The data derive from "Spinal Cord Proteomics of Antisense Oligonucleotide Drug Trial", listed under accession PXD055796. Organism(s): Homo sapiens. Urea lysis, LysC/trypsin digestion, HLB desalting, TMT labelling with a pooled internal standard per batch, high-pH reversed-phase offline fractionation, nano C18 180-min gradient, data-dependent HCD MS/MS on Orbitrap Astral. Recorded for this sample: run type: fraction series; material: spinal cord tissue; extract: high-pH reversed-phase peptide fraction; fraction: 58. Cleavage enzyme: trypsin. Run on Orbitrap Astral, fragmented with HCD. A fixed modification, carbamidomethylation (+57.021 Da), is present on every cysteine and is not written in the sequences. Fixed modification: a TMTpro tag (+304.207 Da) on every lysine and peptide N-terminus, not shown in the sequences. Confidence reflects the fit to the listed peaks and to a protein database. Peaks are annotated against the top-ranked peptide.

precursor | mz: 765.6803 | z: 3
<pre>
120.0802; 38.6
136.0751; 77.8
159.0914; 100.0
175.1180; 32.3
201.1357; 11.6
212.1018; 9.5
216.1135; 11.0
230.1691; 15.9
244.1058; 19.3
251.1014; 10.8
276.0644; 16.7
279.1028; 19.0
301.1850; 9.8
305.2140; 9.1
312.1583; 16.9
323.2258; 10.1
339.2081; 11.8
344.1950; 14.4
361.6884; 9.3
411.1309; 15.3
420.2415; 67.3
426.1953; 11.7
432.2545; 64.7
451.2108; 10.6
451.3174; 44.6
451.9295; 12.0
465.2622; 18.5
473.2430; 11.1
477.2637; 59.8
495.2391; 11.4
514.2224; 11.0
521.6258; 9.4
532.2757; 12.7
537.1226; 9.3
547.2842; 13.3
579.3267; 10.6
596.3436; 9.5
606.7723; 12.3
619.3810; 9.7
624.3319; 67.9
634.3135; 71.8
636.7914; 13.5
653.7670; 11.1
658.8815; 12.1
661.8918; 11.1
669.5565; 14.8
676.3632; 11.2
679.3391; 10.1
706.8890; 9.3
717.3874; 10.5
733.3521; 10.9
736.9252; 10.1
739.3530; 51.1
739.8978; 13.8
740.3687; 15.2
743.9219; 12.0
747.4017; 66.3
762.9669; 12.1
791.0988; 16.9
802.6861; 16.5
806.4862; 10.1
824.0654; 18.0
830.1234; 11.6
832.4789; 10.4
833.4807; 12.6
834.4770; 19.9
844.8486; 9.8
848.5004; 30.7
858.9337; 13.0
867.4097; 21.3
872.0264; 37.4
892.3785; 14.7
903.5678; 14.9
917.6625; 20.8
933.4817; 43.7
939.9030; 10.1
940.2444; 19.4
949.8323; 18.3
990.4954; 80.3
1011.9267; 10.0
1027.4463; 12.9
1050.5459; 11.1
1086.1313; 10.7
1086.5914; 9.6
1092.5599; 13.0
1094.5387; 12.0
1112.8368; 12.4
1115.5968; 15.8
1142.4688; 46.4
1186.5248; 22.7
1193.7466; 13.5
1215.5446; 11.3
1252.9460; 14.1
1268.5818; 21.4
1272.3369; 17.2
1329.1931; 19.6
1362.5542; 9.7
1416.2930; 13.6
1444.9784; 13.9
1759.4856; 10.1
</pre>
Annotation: 159.0914 = immonium W; 990.4954 = y9; 136.0751 = immonium Y; 634.3135 = y6; 624.3319 = b3; 420.2415 = b1; 747.4017 = y7; 432.2545 = y4; 477.2637 = b2; 739.3530 = b4; 1142.4688 = b7; 933.4817 = y8; 120.0802 = immonium F; 175.1180 = y1; 1268.5818 = y11; 867.4097 = b5; 244.1058 = internal-GW; 276.0644 = internal-CD; 344.1950 = y3-NH3; 547.2842 = y5; 1027.4463 = b6; 216.1135 = internal-GW-CO; 1362.5542 = b9; 596.3436 = a3; 305.2140 = cleaved tag
Hits:
1. N[Deamidated]GFDQCDYGWLSDASVR (confidence 99%)
Precursor error: -1.9 ppm | Protein match: Versican core protein (VCAN, P13611) | Observed mass: 2294.019 Da | Order not shown by the fragments: A14-V16